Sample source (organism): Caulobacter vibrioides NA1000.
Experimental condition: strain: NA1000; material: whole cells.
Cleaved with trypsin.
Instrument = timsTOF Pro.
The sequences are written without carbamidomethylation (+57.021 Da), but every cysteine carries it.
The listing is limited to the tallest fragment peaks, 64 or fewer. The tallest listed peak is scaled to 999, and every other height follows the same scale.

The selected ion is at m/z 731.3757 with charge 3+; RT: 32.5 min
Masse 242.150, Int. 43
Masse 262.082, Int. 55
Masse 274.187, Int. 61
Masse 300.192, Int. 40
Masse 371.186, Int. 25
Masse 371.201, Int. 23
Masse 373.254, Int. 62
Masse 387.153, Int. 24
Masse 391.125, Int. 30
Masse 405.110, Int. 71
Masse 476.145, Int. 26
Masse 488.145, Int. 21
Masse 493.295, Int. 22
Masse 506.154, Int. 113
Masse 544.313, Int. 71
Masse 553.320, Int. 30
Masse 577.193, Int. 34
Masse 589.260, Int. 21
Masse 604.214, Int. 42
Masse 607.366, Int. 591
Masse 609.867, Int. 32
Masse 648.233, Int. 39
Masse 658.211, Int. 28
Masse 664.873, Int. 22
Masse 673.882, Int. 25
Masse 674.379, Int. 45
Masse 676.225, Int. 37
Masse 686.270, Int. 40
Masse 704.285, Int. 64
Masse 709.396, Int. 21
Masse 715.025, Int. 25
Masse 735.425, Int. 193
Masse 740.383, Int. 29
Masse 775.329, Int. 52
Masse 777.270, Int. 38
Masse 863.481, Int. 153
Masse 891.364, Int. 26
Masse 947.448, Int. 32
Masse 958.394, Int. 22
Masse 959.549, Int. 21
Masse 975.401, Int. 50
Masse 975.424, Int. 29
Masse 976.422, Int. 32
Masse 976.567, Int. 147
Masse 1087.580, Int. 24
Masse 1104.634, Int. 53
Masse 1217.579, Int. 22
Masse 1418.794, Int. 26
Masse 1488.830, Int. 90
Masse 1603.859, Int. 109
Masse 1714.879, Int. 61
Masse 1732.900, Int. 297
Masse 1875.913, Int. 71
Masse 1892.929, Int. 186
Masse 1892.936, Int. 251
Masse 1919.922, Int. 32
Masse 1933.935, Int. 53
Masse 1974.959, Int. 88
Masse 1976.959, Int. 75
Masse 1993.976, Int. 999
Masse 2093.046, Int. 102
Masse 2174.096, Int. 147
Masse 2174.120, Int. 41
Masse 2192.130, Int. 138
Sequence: VVTCEDAAELQLQQPHVVR
Match confidence: 99%
Backbone bonds with an ion: 16 of 18; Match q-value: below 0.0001; Protein: Pilus assembly ATPase CpaF (cpaF, A0A0H3CDS2)
Peak labels: 242.150 int. LQ, 274.187 y2, 300.192 b3, 373.254 y3, 387.153 int. EDAA, 391.125 int. TCE, 405.110 int. CED, 476.145 int. CEDA, 493.295 y4-NH3, 506.154 int. TCED, 589.260 b5, 607.366 y5, 664.873 y11-H2O(2+), 673.882 y11(2+), 704.285 b6, 709.396 y12(2+), 735.425 y6, 775.329 b7, 863.481 y7, 959.549 y8-NH3, 975.401 b9, 976.567 y8, 1104.634 y9, 1488.830 y13, 1603.859 y14, 1714.879 y15-H2O, 1732.900 y15, 1875.913 y16-NH3, 1892.929 y16, 1976.959 y17-NH3, 1993.976 y17, 2093.046 y18